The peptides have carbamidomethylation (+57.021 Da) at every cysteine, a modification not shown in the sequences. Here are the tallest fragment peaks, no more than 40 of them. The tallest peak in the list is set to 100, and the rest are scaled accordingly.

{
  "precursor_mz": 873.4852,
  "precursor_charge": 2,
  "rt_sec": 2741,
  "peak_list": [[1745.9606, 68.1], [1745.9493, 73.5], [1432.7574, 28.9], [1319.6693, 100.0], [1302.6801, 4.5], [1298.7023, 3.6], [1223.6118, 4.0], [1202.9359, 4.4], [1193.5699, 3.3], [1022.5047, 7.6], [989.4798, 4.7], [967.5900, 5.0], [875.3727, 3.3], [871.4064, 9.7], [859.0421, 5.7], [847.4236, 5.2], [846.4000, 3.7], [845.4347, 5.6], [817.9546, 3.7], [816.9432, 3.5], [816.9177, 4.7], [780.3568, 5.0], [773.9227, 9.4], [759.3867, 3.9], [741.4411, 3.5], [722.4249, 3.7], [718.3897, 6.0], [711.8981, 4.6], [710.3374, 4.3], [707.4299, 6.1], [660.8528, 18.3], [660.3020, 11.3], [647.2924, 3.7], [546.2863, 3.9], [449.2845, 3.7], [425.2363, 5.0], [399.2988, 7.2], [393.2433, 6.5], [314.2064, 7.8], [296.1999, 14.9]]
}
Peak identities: 296.1999 (b3-H2O+) | 314.2064 (b3+) | 546.2863 (y5-H2O+) | 816.9432 (y15++) | 1022.5047 (y9+) | 1319.6693 (y12+) | 1432.7574 (y13+) | 1745.9606 (precursor+)
Sequence: ISILPSLQ[Deamidated]LSQ[Deamidated]DSSKK
Chance of being right: 55%
Other possibilities: something unlisted (45%)

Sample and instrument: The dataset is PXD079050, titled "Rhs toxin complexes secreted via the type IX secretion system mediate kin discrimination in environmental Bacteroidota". Species sampled: Chryseobacterium nematophagum. Sample conditions: material: culture supernatant (secreted proteins); genotype: wild type; time: overnight culture; extract: TCA precipitation. Protease: trypsin. Run on timsTOF HT.